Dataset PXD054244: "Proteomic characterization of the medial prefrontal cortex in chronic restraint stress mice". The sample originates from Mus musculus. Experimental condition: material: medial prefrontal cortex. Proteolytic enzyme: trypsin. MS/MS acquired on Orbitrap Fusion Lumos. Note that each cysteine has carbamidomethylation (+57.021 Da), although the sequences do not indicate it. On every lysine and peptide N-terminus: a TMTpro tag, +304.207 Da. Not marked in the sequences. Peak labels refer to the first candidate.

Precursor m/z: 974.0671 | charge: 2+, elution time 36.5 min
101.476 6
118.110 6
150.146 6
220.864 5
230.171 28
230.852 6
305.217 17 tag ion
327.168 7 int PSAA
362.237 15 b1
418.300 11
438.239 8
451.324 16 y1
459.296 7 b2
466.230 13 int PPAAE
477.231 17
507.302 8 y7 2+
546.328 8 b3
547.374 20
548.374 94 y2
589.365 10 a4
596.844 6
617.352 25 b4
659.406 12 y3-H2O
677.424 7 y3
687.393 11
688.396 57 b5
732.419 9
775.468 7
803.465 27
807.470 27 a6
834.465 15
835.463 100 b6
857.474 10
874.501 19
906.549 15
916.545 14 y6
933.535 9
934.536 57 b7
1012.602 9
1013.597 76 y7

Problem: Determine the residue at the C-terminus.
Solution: It is lysine (K).

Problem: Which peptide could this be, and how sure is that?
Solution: GPSAAFVPPAAEPK, very strong, 99%